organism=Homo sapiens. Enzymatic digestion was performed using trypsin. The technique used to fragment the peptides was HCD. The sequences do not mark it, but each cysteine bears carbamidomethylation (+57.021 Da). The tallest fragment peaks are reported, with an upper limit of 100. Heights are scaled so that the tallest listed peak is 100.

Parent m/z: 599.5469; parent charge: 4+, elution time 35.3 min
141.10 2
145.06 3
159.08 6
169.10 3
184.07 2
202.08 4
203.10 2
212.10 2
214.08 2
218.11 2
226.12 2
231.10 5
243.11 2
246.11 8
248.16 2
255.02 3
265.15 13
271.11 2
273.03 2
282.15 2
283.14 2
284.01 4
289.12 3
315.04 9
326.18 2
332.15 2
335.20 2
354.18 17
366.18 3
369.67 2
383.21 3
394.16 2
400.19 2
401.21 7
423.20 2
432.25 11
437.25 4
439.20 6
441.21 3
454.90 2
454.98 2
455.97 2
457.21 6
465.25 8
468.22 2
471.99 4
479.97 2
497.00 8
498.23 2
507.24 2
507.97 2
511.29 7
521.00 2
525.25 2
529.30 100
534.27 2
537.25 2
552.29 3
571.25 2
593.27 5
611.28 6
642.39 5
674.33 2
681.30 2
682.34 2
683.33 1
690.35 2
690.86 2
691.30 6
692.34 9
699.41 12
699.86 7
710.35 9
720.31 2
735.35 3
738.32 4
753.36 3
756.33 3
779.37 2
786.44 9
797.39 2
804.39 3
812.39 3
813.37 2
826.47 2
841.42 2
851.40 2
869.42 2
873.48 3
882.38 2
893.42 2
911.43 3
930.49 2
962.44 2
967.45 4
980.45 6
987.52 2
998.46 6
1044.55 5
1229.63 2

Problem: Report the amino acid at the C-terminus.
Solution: Lysine, i.e. K.

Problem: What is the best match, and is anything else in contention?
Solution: TGSPGGPGVSGGSPAGGAGGGSSGLPPSTK
Certainty: 99%

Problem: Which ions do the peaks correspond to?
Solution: 248.16 [y2 +TK] | 335.20 [y3 +S] | 432.25 [y4 +P] | 529.30 [y5 +P] | 265.15 [y5++] | 642.39 [y6 +L] | 699.41 [y7 +G] | 786.44 [y8 +S] | 873.48 [y9 +S] | 930.49 [y10 +G] | 987.52 [y11 +G] | 1229.63 [y15] | 159.08 [b2 +TG] | 246.11 [b3 +S] | 400.19 [b5 +PG] | 457.21 [b6 +G] | 611.28 [b8 +PG] | 710.35 [b9 +V] | 797.39 [b10 +S] | 911.43 [b12 +GG] | 998.46 [b13 +S] | 511.29 [y5-H2O] | 690.35 [y17-H2O++] | 439.20 [b6-H2O] | 593.27 [b8-H2O] | 692.34 [b9-H2O] | 779.37 [b10-H2O] | 893.42 [b12-H2O] | 980.45 [b13-H2O] | 218.11 [a3] | 141.10 [PA-CO internal] | 145.06 [GS internal] | 169.10 [PA internal] | 184.07 [SGG-H2O internal] | 202.08 [SGG internal] | 212.10 [PGG internal] | 226.12 [PAG internal] | 243.11 [GGAG internal] | 282.15 [PPS internal] | 283.14 [PAGG internal] | 289.12 [SGGS internal] | 354.18 [PAGGA internal] | 366.18 [PGGPG internal] | 465.25 [PGGPGV internal] | 690.86 [y17-H2O++ isotope]

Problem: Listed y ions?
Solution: y2, y3, y4, y5, y6, y7, y8, y9, y10, y11 and y15.

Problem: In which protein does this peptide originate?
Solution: Cytoplasmic dynein 1 light intermediate chain 1 (DYNC1LI1, Q9Y6G9), residues 456 to 485.

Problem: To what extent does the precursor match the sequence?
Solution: Since the calculated m/z is 599.5426, the error works out to +7.2 ppm.

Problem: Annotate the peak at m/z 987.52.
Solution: At m/z 987.52: y11, corresponding to the last 11 residues (GGSSGLPPSTK), charge 1+.